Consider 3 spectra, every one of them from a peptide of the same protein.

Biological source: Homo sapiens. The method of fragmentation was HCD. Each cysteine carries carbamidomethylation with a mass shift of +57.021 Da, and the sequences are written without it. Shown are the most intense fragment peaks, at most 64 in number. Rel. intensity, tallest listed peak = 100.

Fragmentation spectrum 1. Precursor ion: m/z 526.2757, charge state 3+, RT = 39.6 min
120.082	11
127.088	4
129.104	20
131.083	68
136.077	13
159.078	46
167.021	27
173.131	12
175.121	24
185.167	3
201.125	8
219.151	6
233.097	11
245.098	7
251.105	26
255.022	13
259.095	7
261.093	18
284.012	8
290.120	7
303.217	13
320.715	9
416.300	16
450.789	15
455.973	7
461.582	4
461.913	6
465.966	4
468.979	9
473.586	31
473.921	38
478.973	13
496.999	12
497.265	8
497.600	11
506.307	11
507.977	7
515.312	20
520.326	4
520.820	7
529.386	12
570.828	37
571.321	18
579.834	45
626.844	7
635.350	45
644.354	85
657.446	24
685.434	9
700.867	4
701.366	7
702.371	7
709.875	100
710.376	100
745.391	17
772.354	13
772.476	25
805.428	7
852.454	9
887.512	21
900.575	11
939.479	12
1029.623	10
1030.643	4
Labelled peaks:
131.083  a2
159.078  b2
175.121  y1
233.097  ME-CO internal
259.095  EE internal
261.093  ME internal
290.120  b3
303.217  y2
320.715  y5-NH3²⁺
416.300  y3
450.789  y7²⁺
473.586  y11³⁺
473.921  y11³⁺ iso1
497.265  y12³⁺
497.600  y12³⁺ iso1
506.307  y8-H2O²⁺
515.312  y8²⁺
529.386  y4
570.828  y9-H2O²⁺
571.321  y9-NH3²⁺
579.834  y9²⁺
635.350  y10-H2O²⁺
644.354  y10²⁺
657.446  y5
700.867  y11-H2O²⁺
701.366  y11-NH3²⁺
709.875  y11²⁺
710.376  y11²⁺ iso1
745.391  y12²⁺
772.476  y6
900.575  y7
1029.623  y8
Top hit: SAMEEEKDQLIKR - almost certain, 99%

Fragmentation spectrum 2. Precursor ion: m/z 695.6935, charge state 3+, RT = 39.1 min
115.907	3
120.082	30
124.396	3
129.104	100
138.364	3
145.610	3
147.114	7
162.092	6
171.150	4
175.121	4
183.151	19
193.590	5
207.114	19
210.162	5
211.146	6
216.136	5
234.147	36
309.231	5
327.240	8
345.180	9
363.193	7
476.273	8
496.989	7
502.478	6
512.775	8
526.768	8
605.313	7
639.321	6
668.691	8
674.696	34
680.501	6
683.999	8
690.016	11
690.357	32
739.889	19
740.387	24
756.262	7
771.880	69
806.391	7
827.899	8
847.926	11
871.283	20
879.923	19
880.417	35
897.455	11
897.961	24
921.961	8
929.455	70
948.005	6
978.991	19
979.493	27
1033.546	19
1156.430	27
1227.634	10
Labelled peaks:
129.104  y1-H2O
147.114  y1
210.162  b2-H2O
211.146  b2-NH3
216.136  y2-H2O
234.147  y2
309.231  b3-H2O
327.240  b3
345.180  y3-H2O
363.193  y3
476.273  y4
526.768  b10²⁺
605.313  y5
690.016  parent-NH3³⁺
739.889  y14-CH4SO²⁺
740.387  y14-CH4SO²⁺ iso1
771.880  y14²⁺
827.899  y15-NH3²⁺
847.926  y16-CH4SO²⁺
879.923  y16²⁺
880.417  y16²⁺ iso1
897.455  b9-H2O
929.455  y17²⁺
978.991  y18²⁺
979.493  y18²⁺ iso1
1033.546  y9
1227.634  y11
Top hit: KVVSEPAM[Oxidation]GHSDLLELESK - almost certain, 99%

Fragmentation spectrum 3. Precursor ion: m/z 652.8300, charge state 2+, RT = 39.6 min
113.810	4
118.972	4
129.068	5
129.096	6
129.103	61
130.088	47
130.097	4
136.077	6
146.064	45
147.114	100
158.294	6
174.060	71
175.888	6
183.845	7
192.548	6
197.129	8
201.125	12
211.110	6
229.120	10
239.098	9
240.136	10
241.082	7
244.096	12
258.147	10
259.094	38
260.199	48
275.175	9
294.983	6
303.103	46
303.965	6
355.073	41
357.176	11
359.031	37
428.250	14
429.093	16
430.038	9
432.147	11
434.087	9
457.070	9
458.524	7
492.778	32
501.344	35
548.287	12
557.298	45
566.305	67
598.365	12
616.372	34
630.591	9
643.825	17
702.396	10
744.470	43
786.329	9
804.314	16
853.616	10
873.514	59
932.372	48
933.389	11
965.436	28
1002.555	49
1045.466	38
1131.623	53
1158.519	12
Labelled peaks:
129.103  y1-H2O
130.088  y1-NH3
146.064  a1
147.114  y1
174.060  b1
240.136  EK-H2O internal
241.082  EE-H2O internal
244.096  DQ internal
258.147  EK internal
259.094  EE internal
260.199  y2
303.103  b2
428.250  y7-H2O²⁺
432.147  b3
492.778  y8-H2O²⁺
501.344  y4
557.298  y9-H2O²⁺
566.305  y9²⁺
598.365  y5-H2O
616.372  y5
643.825  parent-H2O²⁺
744.470  y6
804.314  b6
873.514  y7
932.372  b7
1002.555  y8
1045.466  b8
Top hit: [Acetyl]-MEEEKDQLIK - almost certain, 99%

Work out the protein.
Intraflagellar transport protein 81 homolog (IFT81, Q8WYA0).

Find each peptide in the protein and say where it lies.
SAMEEEKDQLIKR (176-188), MEEEKDQLIK (178-187), KVVSEPAMGHSDLLELESK (297-315).

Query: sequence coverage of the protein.
32 of the 676 residues, or 5%.